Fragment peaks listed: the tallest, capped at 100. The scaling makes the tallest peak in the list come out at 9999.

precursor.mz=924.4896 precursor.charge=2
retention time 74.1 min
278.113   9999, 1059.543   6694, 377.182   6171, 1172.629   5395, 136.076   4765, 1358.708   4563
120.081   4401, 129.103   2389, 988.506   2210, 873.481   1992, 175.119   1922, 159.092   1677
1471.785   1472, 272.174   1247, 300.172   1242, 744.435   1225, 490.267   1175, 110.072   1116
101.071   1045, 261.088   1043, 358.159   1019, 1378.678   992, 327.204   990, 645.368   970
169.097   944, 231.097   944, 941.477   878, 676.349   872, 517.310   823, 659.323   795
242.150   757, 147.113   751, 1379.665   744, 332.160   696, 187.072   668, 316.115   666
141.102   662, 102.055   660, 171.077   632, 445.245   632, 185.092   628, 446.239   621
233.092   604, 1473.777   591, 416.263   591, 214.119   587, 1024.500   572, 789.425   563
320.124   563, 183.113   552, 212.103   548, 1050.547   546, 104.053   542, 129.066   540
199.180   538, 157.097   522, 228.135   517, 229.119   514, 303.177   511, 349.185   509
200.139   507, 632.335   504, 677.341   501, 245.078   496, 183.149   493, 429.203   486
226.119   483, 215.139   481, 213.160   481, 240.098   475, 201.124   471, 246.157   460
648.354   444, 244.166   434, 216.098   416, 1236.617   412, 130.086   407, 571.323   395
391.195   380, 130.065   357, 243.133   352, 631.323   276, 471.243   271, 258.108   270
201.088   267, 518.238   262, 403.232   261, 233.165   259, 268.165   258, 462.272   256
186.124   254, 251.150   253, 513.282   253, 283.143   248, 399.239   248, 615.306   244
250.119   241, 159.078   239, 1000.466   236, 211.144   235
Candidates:
1. YNVLWIADEVQTGLAR 99%
Molecular formula: C84H130N22O25
Precursor mass error: +3.7 ppm
Protein match: Ornithine aminotransferase, mitochondrial (Oat, Q9VW26)
Species: Drosophila melanogaster
Neutral mass: 1846.965 Da
Explained peaks: 175.119 -> y1+, 246.157 -> y2+, 416.263 -> y4+, 517.310 -> y5+, 645.368 -> y6+, 744.435 -> y7+, 873.481 -> y8+, 988.506 -> y9+, 1059.543 -> y10+, 1172.629 -> y11+, 1358.708 -> y12+, 1471.785 -> y13+, 278.113 -> b2+, 377.182 -> b3+, 490.267 -> b4+, 676.349 -> b5+, 789.425 -> b6+, 399.239 -> y4-NH3+, 261.088 -> b2-NH3+, 659.323 -> b5-NH3+, 250.119 -> a2+, 349.185 -> a3+, 462.272 -> a4+, 648.354 -> a5+, 159.078 -> internal TG, 186.124 -> internal NV-CO, 187.072 -> internal AD, 200.139 -> internal VQ-CO, 201.124 -> internal EV-CO, 213.160 -> internal VL, 214.119 -> internal NV, 228.135 -> internal VQ, 229.119 -> internal EV, 242.150 -> internal GLA, 245.078 -> internal DE, 272.174 -> internal LW-CO, 300.172 -> internal LW, 316.115 -> internal ADE, 327.204 -> internal NVL, 513.282 -> internal NVLW, 101.071 -> Q immonium, 102.055 -> E immonium, 136.076 -> Y immonium, 159.092 -> W immonium

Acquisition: The sample was taken from Drosophila melanogaster. Experimental condition: strain: w1118; material: ovary; genotype: wild type (control); time: 3-5 days old; treatment: Nxf3 immunoprecipitation; extract: anti-Nxf3 immunoprecipitate, on-bead trypsin digest. Proteolysis: trypsin. Run on Q Exactive HF, fragmented with HCD.